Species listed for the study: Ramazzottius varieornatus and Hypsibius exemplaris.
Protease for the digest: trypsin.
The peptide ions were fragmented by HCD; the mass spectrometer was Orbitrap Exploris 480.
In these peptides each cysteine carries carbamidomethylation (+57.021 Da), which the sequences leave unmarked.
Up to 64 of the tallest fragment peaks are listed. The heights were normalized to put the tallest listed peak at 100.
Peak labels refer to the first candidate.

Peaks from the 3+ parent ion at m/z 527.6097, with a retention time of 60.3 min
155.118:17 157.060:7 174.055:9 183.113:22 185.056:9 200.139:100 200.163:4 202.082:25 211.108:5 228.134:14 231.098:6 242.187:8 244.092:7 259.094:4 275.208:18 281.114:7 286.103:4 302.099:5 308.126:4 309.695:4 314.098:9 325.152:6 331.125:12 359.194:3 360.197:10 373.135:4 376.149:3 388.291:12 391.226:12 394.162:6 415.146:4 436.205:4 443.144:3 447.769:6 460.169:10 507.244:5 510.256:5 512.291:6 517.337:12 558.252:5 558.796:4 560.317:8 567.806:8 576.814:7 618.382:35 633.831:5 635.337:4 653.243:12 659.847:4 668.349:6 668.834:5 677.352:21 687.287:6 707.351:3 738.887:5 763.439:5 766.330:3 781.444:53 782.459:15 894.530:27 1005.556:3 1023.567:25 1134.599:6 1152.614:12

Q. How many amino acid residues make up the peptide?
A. It has 13 residues.

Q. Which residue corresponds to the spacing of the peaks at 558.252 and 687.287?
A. For a gap of 129.035, the match is glutamate (E), with residue mass 129.043.

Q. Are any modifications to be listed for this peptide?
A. No modification to report.

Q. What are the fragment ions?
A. 275.208 = y2, 388.291 = y3, 517.337 = y4, 618.382 = y5, 309.695 = y5++, 781.444 = y6, 391.226 = y6++, 894.530 = y7, 447.769 = y7++, 1023.567 = y8, 512.291 = y8++, 1152.614 = y9, 576.814 = y9++, 633.831 = y10++, 677.352 = y11++, 228.134 = b2, 558.252 = b5, 687.287 = b6, 763.439 = y6-H2O, 1005.556 = y8-H2O, 1134.599 = y9-H2O, 567.806 = y9-H2O++, 668.349 = y11-H2O++, 668.834 = y11-NH3++, 211.108 = b2-NH3, 200.139 = a2, 202.082 = internal SN, 231.098 = internal TE, 242.187 = internal LK, 244.092 = internal NE, 259.094 = internal EE, 331.125 = internal SNE, 373.135 = internal NEE, 376.149 = internal YTE-H2O, 394.162 = internal YTE, 460.169 = internal SNEE, 507.244 = internal ELYT

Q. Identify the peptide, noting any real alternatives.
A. NLSNEELYTELKK, very strong

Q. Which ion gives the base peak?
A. Ion: a2. m/z: 200.139. Corresponds to the first 2 residues (NL), charge 1+, minus CO.

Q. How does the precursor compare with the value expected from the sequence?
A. Computed m/z 527.6104, giving -1.3 ppm error.